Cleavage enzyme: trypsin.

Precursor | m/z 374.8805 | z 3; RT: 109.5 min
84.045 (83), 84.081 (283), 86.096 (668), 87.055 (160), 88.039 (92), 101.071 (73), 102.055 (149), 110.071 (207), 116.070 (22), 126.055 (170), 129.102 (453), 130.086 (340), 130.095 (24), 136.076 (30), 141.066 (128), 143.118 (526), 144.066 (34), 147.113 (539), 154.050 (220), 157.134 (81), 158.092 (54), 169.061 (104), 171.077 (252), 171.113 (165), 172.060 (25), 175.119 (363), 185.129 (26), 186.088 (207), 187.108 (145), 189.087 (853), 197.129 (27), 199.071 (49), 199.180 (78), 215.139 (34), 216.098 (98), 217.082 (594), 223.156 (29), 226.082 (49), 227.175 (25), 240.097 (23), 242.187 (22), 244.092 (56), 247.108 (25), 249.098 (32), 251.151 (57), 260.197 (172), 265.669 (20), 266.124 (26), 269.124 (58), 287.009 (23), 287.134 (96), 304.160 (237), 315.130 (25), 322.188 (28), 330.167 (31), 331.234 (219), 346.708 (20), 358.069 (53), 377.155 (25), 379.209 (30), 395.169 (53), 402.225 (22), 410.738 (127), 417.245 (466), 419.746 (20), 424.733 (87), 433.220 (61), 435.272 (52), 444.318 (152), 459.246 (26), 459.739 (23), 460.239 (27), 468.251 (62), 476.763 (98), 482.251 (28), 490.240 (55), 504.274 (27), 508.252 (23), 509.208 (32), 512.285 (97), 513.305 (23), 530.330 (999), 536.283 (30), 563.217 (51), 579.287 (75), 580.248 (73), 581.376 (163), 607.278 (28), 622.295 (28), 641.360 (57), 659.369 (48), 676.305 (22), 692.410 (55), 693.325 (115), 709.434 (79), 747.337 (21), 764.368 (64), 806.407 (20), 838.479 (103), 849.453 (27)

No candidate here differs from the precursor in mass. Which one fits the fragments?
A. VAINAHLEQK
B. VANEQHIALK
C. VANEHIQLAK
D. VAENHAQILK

B, i.e. VANEQHIALK. Compare the matched b and y ions: 5 for A, 11 for B, 8 for C and 7 for D.

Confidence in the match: confident
Labelled peaks: immonium E-18 (84.045) | immonium K-17 (84.081) | immonium L/I (86.096) | immonium N (87.055) | immonium Q (101.071) | immonium E (102.055) | immonium H (110.071) | y_1-18 (129.102) | y_1-17 (130.086) | a_2 (143.118) | y_1 (147.113) | b_2 (171.113) | y_2-18 (242.187) | y_2 (260.197) | internal ANE (315.130) | internal HIA (322.188) | y_3 (331.234) | y_6-17(2+) (346.708) | internal EQH-18 (377.155) | internal QHI (379.209) | internal EQH (395.169) | y_7-18(2+) (410.738) | y_7(2+) (419.746) | internal HIAL (435.272) | y_4 (444.318) | y_8-17(2+) (468.251) | y_8(2+) (476.763) | internal EQHI (508.252) | internal NEQH (509.208) | y_9(2+) (512.285) | y_5 (581.376) | y_6-17 (692.410) | y_6 (709.434) | y_7 (838.479)